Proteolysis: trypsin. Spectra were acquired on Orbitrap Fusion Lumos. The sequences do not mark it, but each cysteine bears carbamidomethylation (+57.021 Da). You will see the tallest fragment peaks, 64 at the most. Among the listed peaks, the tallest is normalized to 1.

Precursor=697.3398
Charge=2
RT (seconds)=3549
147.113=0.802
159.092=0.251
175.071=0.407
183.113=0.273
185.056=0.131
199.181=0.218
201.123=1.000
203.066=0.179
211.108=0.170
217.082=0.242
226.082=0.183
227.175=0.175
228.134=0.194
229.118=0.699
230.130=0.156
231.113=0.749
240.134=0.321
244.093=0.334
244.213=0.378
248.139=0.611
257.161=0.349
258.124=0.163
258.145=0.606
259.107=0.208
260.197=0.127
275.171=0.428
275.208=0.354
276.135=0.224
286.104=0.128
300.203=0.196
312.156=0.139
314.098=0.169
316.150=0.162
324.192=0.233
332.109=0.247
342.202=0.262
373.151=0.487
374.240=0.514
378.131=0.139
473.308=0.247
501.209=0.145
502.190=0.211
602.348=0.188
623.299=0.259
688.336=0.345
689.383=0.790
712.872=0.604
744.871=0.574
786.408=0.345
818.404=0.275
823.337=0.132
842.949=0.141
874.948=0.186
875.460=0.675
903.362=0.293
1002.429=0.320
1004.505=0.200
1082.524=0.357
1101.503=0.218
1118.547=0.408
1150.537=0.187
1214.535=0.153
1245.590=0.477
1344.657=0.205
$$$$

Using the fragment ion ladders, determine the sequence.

Neutral precursor mass: 1392.665 Da, from m/z 697.3398 at charge 2+.

The y series is read from the C-terminus and starts from water plus a proton (19.018):
y1 147.113: +128.095 = K
y2 275.171: +128.058 = Q
y3 374.240: +99.069 = V
y4 473.308: +99.068 = V
y5 602.348: +129.040 = E
y6 689.383: +87.035 = S
y7 875.460: +186.077 = W
y8 1004.505: +129.045 = E
y9 1118.547: +114.042 = N
Beyond the last y ion, up to the whole peptide (MH+): 275.13 = a gap that fits F + Q, or K + M(+15.99) (order open)

That gives [275.13]NEWSEVVQK; these steps do not settle the rest.

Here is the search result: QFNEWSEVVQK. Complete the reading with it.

275.13 Da is QF, whose residues add up to 275.127.
Total: 1392.667 Da calculated, 1392.665 Da from the precursor.

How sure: high
Labelled peaks: 147.113 y(1), 275.171 y(2), 374.240 y(3), 473.308 y(4), 602.348 y(5), 689.383 y(6), 875.460 y(7), 1004.505 y(8), 1118.547 y(9), 276.135 b(2), 257.161 y(2)-H2O, 258.145 y(2)-NH3, 258.124 b(2)-H2O, 259.107 b(2)-NH3, 373.151 b(3)-NH3, 501.209 b(4)-H2O, 502.190 b(4)-NH3, 903.362 b(7)-H2O, 1002.429 b(8)-H2O, 1101.503 b(9)-H2O, 248.139 a(2), 688.336 parent-H2O(2+), 201.123 EV-CO internal, 211.108 EV-H2O internal, 217.082 SE internal, 226.082 NE-H2O internal, 228.134 VQ internal, 229.118 EV internal, 244.093 NE internal, 316.150 SEV internal, 159.092 immonium W